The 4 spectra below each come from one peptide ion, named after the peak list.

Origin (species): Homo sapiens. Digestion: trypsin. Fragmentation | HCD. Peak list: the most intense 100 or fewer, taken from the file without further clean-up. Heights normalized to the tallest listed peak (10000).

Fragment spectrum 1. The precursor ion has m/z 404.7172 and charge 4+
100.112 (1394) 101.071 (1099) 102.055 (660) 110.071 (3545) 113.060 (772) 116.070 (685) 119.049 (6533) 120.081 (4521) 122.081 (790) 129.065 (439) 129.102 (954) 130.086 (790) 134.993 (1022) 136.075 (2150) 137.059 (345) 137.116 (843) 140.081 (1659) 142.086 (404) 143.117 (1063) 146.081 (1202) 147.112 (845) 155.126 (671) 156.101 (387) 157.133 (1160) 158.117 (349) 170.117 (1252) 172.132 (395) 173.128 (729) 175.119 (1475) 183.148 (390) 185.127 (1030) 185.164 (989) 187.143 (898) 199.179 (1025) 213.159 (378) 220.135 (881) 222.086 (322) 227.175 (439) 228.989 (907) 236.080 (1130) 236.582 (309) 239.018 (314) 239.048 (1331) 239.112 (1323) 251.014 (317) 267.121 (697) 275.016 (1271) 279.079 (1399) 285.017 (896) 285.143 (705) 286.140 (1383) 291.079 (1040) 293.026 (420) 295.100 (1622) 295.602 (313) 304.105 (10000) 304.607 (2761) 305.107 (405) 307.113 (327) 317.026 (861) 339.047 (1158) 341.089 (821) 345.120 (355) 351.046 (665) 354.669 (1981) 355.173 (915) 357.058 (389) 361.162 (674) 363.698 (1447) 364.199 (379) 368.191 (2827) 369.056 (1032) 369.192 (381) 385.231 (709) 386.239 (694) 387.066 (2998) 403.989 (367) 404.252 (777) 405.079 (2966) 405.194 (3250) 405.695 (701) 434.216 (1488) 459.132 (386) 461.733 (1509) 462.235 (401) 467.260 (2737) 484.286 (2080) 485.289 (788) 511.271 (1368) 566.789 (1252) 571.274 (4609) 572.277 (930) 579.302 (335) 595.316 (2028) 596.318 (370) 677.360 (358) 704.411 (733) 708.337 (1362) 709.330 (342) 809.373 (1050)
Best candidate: (ac)-PIDVQVITHHMQR - 90%
Elemental formula: C70H114N22O20S
Precursor error: +6.0 ppm
Species: Homo sapiens
Measured neutral mass: 1614.840 Da
Annotation:
- 101.071: imm(Q)
- 110.071: imm(H)
- 175.119: y_1
- 286.140: y_4(2+)
- 354.669: y_5(2+)
- 355.173: y_5(2+) isotope
- 434.216: y_3
- 461.733: y_7(2+)
- 462.235: y_7(2+) isotope
- 511.271: y_8(2+)
- 566.789: y_9-NH3(2+)
- 571.274: y_4
- 572.277: y_4 isotope
- 595.316: b_5
- 596.318: b_5 isotope
- 677.360: b_6-NH3
- 708.337: y_5
- 809.373: y_6

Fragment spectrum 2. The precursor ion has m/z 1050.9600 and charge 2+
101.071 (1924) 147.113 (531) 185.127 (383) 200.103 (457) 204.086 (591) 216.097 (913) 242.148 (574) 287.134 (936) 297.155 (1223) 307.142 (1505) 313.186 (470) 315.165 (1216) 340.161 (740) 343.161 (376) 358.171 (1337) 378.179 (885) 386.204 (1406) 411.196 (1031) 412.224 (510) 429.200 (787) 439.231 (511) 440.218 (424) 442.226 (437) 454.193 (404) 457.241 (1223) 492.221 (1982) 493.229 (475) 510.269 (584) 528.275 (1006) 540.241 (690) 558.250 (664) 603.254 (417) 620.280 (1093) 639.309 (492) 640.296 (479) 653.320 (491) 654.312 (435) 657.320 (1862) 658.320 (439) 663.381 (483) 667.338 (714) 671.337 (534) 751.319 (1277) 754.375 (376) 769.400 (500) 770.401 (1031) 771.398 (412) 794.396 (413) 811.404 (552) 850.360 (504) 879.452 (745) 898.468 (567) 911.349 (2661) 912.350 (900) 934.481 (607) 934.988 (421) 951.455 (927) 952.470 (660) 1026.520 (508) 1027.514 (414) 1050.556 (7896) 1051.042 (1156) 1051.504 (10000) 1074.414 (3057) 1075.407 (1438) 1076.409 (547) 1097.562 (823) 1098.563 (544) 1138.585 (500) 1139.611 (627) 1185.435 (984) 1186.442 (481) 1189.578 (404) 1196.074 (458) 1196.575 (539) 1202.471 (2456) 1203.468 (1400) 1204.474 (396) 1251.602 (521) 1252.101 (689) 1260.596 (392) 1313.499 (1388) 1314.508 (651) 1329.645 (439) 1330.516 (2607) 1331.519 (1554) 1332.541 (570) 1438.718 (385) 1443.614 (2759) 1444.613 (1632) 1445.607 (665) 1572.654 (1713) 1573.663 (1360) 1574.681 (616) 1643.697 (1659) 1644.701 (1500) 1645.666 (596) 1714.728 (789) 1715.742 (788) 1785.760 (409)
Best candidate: VSQAAAELQQYC(cam)MQNAC(cam)K via the M+1 peak - 90%
Elemental formula: C85H138N26O30S3
Species: Homo sapiens
Measured neutral mass: 2099.905 Da (M+1 peak)
Annotation:
- 101.071: imm(Q)
- 147.113: y_1
- 200.103: int. QA
- 216.097: int. SQ
- 242.148: int. LQ
- 287.134: int. SQA
- 297.155: b_3-H2O
- 307.142: y_2
- 315.165: b_3
- 343.161: int. AAAE
- 358.171: int. SQAA
- 378.179: y_3
- 386.204: b_4
- 439.231: b_5-H2O
- 442.226: int. AELQ
- 457.241: b_5
- 492.221: y_4
- 493.229: y_4 isotope
- 510.269: b_6-H2O
- 528.275: b_6
- 603.254: y_5-NH3
- 620.280: y_5
- 639.309: b_7-H2O
- 640.296: b_7-NH3
- 657.320: b_7
- 658.320: b_7 isotope
- 751.319: y_6
- 770.401: b_8
- 771.398: b_8 isotope
- 898.468: b_9
- 911.349: y_7
- 912.350: y_7 isotope
- 1026.520: b_10
- 1027.514: b_10 isotope
- 1074.414: y_8
- 1185.435: y_9-NH3
- 1186.442: y_9-NH3 isotope
- 1189.578: b_11
- 1202.471: y_9
- 1203.468: y_9 isotope
- 1204.474: y_9 2nd isotope
- 1313.499: y_10-NH3
- 1314.508: y_10-NH3 isotope
- 1330.516: y_10
- 1331.519: y_10 isotope
- 1443.614: y_11
- 1444.613: y_11 isotope
- 1445.607: y_11 2nd isotope
- 1572.654: y_12
- 1573.663: y_12 isotope
- 1643.697: y_13
- 1644.701: y_13 isotope
- 1714.728: y_14
- 1715.742: y_14 isotope
- 1785.760: y_15

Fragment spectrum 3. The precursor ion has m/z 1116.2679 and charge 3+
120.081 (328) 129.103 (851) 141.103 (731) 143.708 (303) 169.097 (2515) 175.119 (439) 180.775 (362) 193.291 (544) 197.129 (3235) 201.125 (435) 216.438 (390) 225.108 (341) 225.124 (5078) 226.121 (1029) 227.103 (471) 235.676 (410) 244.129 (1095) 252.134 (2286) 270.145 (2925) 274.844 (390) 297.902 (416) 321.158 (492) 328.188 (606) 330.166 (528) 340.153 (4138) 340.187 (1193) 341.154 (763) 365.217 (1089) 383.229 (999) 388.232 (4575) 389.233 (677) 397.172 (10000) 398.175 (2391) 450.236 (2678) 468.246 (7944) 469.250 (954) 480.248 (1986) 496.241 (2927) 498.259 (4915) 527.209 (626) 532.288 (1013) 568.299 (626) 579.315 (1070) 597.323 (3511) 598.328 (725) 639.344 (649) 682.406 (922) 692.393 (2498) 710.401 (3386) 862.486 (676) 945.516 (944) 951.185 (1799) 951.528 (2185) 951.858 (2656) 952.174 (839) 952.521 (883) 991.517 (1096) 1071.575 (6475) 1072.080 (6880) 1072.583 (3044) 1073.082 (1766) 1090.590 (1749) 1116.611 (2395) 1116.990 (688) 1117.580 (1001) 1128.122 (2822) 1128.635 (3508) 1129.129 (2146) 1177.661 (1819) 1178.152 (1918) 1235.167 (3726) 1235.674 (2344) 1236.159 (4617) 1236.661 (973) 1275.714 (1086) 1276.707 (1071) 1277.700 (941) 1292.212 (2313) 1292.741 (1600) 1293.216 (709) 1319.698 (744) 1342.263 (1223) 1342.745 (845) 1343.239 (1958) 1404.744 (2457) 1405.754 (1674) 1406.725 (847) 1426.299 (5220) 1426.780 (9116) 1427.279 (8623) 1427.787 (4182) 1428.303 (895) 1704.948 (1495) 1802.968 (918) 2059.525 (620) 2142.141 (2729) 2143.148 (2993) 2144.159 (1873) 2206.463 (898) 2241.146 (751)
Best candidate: (pyro)-QLDGVPATIDVLPEIVEAVEGKVEVFLDGGVR - 99%
Elemental formula: C151H244N36O49
Precursor error: +3.3 ppm
Species: Homo sapiens
Measured neutral mass: 3345.782 Da
Annotation:
- 120.081: imm(F)
- 141.103: int. PA-CO
- 169.097: int. PA
- 175.119: y_1
- 197.129: a_2
- 225.124: b_2
- 227.103: int. PE
- 252.134: y_5(2+)
- 270.145: int. PAT
- 328.188: int. IDV
- 330.166: int. TID
- 340.153: b_3
- 340.187: int. LPE
- 341.154: b_3 isotope
- 383.229: int. PATI
- 388.232: y_4
- 389.233: y_4 isotope
- 397.172: b_4
- 398.175: b_4 isotope
- 468.246: a_5
- 469.250: a_5 isotope
- 496.241: b_5
- 498.259: int. PATID
- 568.299: int. PEIVE
- 597.323: int. PATIDV
- 598.328: int. PATIDV isotope
- 862.486: y_8
- 991.517: y_9
- 1071.575: y_20(2+)
- 1072.080: y_20(2+) isotope
- 1072.583: y_20(2+) 2nd isotope
- 1073.082: y_20(2+) 3rd isotope
- 1090.590: y_10
- 1128.122: y_21(2+)
- 1177.661: y_22(2+)
- 1235.167: y_23(2+)
- 1235.674: y_23(2+) isotope
- 1275.714: y_12
- 1276.707: y_12 isotope
- 1277.700: y_12 2nd isotope
- 1404.744: y_13
- 1405.754: y_13 isotope
- 1426.299: y_27(2+)
- 1802.968: y_17
- 2142.141: y_20
- 2143.148: y_20 isotope
- 2144.159: y_20 2nd isotope

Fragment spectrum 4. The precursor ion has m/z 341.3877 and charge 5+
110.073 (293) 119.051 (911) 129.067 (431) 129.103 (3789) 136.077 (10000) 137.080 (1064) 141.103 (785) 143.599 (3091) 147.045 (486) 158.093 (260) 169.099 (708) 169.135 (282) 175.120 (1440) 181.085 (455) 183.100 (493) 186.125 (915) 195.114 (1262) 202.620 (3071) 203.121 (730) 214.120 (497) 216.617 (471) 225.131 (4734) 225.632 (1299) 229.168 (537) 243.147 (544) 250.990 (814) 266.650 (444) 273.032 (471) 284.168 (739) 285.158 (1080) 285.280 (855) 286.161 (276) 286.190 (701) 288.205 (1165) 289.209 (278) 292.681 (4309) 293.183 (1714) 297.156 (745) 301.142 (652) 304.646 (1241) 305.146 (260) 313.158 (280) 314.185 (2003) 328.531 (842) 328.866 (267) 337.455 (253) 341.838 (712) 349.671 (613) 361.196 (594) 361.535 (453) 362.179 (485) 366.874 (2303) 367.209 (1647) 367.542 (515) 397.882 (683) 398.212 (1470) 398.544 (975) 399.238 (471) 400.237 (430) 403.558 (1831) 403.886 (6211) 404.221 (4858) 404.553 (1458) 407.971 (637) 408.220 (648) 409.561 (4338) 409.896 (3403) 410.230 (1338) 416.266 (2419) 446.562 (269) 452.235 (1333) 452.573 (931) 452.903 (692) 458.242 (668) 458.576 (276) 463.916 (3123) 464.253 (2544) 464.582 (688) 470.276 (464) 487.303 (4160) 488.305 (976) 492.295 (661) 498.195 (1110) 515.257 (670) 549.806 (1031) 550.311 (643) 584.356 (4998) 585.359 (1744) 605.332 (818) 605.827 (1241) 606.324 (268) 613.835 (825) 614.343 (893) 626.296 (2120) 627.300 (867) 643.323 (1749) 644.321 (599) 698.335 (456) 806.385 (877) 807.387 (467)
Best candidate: GKGAYQDRDKPAQIR - 99%
Elemental formula: C72H119N25O23
Precursor error: +6.5 ppm
Species: Homo sapiens
Measured neutral mass: 1701.902 Da
Annotation:
- 129.067: int. GA
- 136.077: imm(Y)
- 137.080: imm(Y) isotope
- 158.093: y_1-NH3
- 169.099: b_2-NH3
- 175.120: y_1
- 186.125: b_2
- 243.147: b_3
- 284.168: y_5-NH3(2+)
- 286.190: a_4
- 288.205: y_2
- 289.209: y_2 isotope
- 292.681: y_5(2+)
- 293.183: y_5(2+) isotope
- 297.156: b_4-NH3
- 314.185: b_4
- 328.531: y_8(3+)
- 328.866: y_8(3+) isotope
- 366.874: y_9(3+)
- 367.209: y_9(3+) isotope
- 367.542: y_9(3+) 2nd isotope
- 399.238: y_3-NH3
- 409.561: y_10(3+)
- 409.896: y_10(3+) isotope
- 410.230: y_10(3+) 2nd isotope
- 416.266: y_3
- 463.916: y_11(3+)
- 464.253: y_11(3+) isotope
- 470.276: y_4-NH3
- 487.303: y_4
- 488.305: y_4 isotope
- 492.295: y_8(2+)
- 515.257: int. DRDK
- 549.806: y_9(2+)
- 550.311: y_9(2+) isotope
- 584.356: y_5
- 585.359: y_5 isotope
- 613.835: y_10(2+)
- 614.343: y_10(2+) isotope